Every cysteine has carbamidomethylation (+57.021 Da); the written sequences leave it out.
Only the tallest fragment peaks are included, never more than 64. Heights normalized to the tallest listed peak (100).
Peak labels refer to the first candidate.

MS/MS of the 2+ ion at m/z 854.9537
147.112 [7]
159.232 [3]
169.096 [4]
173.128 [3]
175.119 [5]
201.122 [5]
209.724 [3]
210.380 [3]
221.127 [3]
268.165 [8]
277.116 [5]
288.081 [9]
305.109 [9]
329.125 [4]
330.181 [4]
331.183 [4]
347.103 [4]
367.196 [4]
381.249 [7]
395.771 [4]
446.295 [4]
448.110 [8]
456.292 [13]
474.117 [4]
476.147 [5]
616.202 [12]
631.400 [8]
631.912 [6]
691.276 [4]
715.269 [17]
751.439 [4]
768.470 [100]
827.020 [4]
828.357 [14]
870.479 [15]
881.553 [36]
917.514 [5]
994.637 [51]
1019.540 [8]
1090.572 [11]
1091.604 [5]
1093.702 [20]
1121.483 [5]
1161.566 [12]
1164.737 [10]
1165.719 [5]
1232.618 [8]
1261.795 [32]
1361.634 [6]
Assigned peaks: 175.119 y1+ | 456.292 y4+ | 768.470 y7+ | 881.553 y8+ | 994.637 y9+ | 1093.702 y10+ | 1164.737 y11+ | 1261.795 y12+ | 631.400 y12++ | 288.081 b3+ | 448.110 b4+ | 616.202 b6+ | 715.269 b7+ | 828.357 b8+ | 751.439 y7-NH3+ | 169.096 internal PA | 268.165 internal PAV | 329.125 internal CPA | 381.249 internal PAVL
Candidate: DGDCPAVLIPSKPLAR
ID confidence: 0.99
Modified residues: only the fixed ones
Chemical formula: C74H125N21O23S
Monoisotopic mass: 1707.8978 Da
Precursor mass error: -2.9 ppm
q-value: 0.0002
From protein: Choline transporter-like protein 2 (SLC44A2, Q8IWA5)
Residues: 155-170
Taxon: Homo sapiens
Precursor neutral mass: 1707.893 Da
Specificity: one end was not made by the enzyme
Residues whose order the peaks leave open: D1-D3, P10-K12, P13-A15

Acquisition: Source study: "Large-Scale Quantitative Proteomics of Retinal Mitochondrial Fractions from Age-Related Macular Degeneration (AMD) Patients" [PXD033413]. The biological material was derived from Homo sapiens. Experimental condition: material: retinal pigment epithelium, organelle-enriched fraction; clinical group: no AMD (Minnesota Grading System stage 1). Proteolysis: trypsin. Acquired on Orbitrap Fusion Lumos.